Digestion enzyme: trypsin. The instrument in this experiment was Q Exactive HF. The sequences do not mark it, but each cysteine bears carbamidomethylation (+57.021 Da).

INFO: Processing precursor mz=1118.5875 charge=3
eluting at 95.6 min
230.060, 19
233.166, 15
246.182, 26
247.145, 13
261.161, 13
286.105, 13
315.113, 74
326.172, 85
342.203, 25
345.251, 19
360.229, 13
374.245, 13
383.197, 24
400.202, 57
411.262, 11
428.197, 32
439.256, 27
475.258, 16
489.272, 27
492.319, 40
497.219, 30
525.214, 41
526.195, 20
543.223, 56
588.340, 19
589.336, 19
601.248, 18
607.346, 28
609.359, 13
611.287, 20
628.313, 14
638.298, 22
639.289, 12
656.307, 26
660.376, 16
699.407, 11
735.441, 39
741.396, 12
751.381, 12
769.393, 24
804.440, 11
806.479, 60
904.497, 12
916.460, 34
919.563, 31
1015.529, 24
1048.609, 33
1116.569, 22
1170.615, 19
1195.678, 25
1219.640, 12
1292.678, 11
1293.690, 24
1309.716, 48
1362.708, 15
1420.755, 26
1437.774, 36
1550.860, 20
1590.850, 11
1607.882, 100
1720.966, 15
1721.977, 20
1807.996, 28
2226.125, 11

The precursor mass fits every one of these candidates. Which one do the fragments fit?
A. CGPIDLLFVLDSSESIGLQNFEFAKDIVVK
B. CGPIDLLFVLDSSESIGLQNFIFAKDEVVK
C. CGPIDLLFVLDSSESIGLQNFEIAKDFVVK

C = CGPIDLLFVLDSSESIGLQNFEIAKDFVVK.

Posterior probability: 99%
Labelled peaks: int. LF-CO at 233.166, y_2 at 246.182, int. FV at 247.145, int. LF at 261.161, b_3 at 315.113, int. PID at 326.172, int. IDL at 342.203, y_3 at 345.251, int. LFV at 360.229, int. LLF at 374.245, a_4 at 400.202, b_4 at 428.197, int. PIDL at 439.256, int. FVLD at 475.258, int. DLLF at 489.272, y_4 at 492.319, b_5-H2O at 525.214, b_5 at 543.223, y_5-H2O at 589.336, y_5 at 607.346, a_6 at 628.313, b_6-H2O at 638.298, b_6 at 656.307, int. PIDLLF at 699.407, y_6 at 735.441, a_7 at 741.396, b_7-H2O at 751.381, b_7 at 769.393, y_14++ at 804.440, y_7 at 806.479, y_16++ at 904.497, b_8 at 916.460, y_8 at 919.563, b_9 at 1015.529, y_9 at 1048.609, y_10 at 1195.678, y_22++ at 1219.640, y_11 at 1309.716, y_12-NH3 at 1420.755, y_12 at 1437.774, y_13 at 1550.860, y_14-NH3 at 1590.850, y_14 at 1607.882, y_15 at 1720.966, y_15 isotope at 1721.977, y_16 at 1807.996, y_20 at 2226.125